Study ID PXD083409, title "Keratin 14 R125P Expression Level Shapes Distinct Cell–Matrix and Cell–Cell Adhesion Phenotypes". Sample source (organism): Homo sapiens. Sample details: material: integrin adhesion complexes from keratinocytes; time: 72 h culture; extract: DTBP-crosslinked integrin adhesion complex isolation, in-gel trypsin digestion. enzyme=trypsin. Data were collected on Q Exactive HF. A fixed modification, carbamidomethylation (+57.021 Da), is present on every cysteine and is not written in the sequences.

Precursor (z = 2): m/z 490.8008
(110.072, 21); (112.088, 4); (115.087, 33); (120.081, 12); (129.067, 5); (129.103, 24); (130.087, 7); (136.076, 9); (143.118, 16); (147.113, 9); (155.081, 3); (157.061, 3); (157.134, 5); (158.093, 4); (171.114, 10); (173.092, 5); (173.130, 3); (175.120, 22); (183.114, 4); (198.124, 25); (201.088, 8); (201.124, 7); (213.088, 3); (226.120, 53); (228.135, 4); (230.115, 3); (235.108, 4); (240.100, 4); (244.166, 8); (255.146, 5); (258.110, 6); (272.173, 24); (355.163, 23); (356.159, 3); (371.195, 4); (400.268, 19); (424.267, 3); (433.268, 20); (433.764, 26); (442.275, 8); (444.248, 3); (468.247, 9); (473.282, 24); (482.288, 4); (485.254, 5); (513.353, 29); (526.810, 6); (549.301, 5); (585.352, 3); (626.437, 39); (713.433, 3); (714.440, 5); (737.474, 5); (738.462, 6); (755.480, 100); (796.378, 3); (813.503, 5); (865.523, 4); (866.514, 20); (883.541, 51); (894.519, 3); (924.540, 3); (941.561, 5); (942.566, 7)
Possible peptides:
- PQELLKPR | 0.99
Mods: none
Molecular formula: C44H77N13O12
Precursor error: +5.7 ppm
Matched intensity: 63%
Bond coverage: 7 of 7
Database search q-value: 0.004
Termini: one end was not made by the enzyme
Peak labels: y1 175.120, y2 272.173, y3 400.268, y4 513.353, y5 626.437, y6 755.480, y7 883.541, y7²⁺ 442.275, b2 226.120, b3 355.163, b4 468.247, y1-NH3 158.093, y2-NH3 255.146, y6-H2O 737.474, y7-H2O 865.523, y7-NH3 866.514, y7-H2O²⁺ 433.268, y7-NH3²⁺ 433.764, a2 198.124, precursor-NH3²⁺ 482.288, internal QE-CO 230.115, internal QE-H2O 240.100, internal QE 258.110, internal QEL 371.195, immonium R-NH3 112.088